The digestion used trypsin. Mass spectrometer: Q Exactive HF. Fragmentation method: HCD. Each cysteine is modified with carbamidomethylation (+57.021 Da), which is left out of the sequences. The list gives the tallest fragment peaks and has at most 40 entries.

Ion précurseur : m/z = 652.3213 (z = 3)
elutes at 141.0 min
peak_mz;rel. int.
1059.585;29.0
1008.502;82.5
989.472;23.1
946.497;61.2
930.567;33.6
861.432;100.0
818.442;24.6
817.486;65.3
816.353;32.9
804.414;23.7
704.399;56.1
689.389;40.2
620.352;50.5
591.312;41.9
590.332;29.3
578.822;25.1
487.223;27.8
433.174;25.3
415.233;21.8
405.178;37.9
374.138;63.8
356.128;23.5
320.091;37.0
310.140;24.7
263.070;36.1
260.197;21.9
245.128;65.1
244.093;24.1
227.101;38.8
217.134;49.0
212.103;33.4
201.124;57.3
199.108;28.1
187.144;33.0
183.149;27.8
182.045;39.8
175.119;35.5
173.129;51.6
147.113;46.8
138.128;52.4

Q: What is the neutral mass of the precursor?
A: 1953.942 Da, where the mass equals 3 times (m/z − 1.00728).

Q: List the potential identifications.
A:
1. DM[+15.9949]GIATGATIFGDDSNLIK - 0.99

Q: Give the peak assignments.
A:
y1: 147.113
y3++: 187.144
y2: 260.197
b2: 263.070
b3: 320.091
a4: 405.178
b4: 433.174
y6: 689.389
y7: 804.414
b9-H2O: 816.353
y16++: 818.442
y8: 861.432
y9: 1008.502

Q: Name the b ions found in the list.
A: b2, b3 and b4.

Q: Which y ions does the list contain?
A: y1, y2, y3, y6, y7, y8, y9 and y16.